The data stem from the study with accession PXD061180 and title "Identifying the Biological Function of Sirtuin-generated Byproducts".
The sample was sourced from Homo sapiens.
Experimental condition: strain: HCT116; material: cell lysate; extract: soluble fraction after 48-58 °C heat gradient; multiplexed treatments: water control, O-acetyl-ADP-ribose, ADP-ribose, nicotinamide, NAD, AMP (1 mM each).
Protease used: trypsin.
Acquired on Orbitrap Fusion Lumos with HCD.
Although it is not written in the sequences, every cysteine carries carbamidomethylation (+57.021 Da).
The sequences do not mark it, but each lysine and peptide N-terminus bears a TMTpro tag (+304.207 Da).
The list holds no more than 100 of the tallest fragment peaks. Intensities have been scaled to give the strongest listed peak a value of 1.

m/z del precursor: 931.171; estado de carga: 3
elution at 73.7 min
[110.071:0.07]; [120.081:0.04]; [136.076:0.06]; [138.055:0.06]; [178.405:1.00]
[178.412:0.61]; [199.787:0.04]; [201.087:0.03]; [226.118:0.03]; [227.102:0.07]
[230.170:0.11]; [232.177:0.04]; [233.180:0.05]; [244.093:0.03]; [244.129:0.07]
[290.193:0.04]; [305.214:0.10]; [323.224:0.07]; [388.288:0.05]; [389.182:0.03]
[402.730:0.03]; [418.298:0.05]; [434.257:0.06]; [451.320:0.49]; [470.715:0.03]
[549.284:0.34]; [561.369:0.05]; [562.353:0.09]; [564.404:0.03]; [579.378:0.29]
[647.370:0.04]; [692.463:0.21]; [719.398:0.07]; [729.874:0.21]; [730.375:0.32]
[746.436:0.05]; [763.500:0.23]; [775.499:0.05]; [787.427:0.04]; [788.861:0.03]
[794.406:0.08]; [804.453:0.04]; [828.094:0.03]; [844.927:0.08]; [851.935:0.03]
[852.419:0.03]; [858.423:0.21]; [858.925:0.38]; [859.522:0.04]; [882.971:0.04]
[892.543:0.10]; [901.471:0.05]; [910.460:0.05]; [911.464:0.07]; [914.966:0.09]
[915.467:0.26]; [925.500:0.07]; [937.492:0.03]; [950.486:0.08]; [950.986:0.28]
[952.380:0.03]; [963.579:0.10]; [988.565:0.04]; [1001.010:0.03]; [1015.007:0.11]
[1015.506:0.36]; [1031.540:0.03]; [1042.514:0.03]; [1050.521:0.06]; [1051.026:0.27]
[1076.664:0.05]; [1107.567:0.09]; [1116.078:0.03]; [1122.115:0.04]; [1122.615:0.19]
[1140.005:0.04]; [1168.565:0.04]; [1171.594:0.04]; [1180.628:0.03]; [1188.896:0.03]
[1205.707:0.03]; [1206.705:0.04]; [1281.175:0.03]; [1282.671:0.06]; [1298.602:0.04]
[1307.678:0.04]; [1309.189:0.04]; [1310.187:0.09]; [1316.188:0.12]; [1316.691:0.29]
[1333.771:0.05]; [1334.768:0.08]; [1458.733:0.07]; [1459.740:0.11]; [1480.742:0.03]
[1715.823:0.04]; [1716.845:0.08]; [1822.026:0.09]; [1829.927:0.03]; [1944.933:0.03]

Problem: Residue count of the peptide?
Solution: The peptide is 19 residues long.

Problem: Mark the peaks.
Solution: y1 (451.320); y2 (579.378); y2^2 (290.193); y3 (692.463); y4 (763.500); y5 (892.543); y6 (963.579); y7 (1076.664); y8 (1205.707); y9 (1333.771); y17^2 (1122.115); b1 (434.257); b2 (549.284); b4 (804.453); b4^2 (402.730); b10 (1458.733); b10^2 (729.874); b12^2 (858.423); b13^2 (914.966); b14^2 (950.486); b15^2 (1015.007); b16^2 (1050.521); y2-H2O (561.369); y2-NH3 (562.353); y14-NH3^2 (937.492); b4-NH3 (787.427); prec-NH3^3 (925.500); whole tag (305.214); b10^2 isotope (730.375); b12^2 isotope (858.925); y8 isotope (1206.705); b10 isotope (1459.740)

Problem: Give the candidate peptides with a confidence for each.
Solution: EDVRPEEIADQELAEALQK
ID confidence: 0.99
Alternative assignments: none in contention

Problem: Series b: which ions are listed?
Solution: b1, b2, b4, b10, b12, b13, b14, b15 and b16.

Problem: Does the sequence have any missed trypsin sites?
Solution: Zero missed sites.

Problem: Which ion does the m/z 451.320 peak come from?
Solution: The signal at m/z 451.320 is annotated y1: the last residue (K), charge 1+.